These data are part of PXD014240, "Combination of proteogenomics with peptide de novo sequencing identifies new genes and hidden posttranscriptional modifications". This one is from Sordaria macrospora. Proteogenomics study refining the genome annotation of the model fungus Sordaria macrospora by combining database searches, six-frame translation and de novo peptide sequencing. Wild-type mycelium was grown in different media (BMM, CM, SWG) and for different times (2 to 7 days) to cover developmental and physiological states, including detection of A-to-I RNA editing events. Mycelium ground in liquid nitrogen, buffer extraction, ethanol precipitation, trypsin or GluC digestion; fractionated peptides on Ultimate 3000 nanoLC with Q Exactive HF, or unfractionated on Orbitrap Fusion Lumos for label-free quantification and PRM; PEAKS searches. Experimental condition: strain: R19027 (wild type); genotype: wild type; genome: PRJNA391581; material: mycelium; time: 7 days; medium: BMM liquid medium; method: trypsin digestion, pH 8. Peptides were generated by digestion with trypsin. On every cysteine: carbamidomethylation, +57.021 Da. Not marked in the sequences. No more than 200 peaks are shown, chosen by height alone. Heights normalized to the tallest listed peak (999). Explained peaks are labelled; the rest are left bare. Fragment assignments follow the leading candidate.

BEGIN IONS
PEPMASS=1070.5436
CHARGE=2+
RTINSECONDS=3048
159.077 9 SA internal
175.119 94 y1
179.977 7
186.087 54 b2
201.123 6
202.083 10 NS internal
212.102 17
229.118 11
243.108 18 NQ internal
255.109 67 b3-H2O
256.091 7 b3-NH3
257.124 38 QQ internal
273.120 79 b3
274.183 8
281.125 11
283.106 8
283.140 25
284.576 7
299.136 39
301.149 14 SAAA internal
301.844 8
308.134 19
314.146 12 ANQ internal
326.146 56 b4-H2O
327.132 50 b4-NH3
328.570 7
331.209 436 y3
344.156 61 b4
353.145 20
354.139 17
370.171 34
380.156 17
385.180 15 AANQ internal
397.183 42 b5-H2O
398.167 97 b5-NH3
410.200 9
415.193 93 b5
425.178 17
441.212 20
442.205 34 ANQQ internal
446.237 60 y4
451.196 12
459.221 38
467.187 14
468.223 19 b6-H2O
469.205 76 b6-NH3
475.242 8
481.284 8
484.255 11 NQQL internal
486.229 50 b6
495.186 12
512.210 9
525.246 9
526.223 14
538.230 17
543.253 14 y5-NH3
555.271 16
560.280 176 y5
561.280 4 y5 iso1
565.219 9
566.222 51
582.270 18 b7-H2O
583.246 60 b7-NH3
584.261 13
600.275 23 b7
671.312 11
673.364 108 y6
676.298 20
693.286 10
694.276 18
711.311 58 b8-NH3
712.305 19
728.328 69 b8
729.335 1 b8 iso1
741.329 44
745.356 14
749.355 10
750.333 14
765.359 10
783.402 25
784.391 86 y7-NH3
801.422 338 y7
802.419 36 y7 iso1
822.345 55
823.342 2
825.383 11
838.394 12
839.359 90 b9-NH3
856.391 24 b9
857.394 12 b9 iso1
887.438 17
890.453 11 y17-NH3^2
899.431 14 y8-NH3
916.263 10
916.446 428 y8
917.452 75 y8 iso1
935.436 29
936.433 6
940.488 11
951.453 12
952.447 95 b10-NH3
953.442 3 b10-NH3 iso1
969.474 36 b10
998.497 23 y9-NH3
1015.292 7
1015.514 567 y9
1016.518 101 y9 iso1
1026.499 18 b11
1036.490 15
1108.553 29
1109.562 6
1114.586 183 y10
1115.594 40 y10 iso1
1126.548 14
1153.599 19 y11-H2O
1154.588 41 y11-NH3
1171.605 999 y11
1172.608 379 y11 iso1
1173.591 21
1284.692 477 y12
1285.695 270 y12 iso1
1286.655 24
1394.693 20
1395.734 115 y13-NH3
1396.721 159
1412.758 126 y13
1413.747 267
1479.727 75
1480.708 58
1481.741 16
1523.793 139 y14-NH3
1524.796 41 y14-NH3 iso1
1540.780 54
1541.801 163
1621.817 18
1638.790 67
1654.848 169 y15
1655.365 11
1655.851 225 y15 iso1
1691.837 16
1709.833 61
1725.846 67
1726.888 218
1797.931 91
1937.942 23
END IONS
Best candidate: ANSAAANQQLGVVDQLNDGVR (99%)
Modified residues: none
Precursor error: +2.7 ppm
Backbone bonds with an ion: 18 of 20
Protein match: PLC-like phosphodiesterase (SMACR_03117, A0A8S8ZY60)
Residues: 161-181